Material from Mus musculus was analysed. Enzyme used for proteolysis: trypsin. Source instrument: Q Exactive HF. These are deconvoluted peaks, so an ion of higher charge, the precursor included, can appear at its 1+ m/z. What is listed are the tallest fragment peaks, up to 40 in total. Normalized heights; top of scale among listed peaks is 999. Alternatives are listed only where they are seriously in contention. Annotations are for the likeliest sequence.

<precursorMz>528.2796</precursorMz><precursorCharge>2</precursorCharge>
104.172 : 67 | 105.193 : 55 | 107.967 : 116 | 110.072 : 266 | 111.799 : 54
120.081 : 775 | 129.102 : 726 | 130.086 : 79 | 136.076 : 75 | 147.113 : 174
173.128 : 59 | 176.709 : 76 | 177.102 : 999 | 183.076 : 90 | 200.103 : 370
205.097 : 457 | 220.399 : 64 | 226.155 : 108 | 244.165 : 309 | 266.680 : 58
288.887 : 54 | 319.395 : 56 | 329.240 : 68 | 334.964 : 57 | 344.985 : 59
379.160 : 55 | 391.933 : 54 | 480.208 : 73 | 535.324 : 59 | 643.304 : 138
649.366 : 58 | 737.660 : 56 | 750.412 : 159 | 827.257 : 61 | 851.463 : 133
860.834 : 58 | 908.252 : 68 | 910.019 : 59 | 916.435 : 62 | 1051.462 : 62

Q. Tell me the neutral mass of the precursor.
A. The neutral mass is 1054.545 Da, from (m/z − 1.00728) × 2.

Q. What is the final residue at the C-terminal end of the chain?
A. Lysine (K)

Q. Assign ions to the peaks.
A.
147.113,y_1 +K
244.165,y_2 +P
535.324,y_4 +YK
649.366,y_5 +N
750.412,y_6 +T
851.463,y_7 +T
205.097,b_2 +GF
129.102,y_1-H2O
130.086,y_1-NH3
226.155,y_2-H2O
177.102,a_2
379.160,int(TNY)
480.208,int(TTNY)
120.081,imm(F)
136.076,imm(Y)

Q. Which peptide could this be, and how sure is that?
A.
1) GFTTNYKPK [99%]

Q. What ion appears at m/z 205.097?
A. At m/z 205.097: b_2, corresponding to the first 2 residues (GF), charge 1+.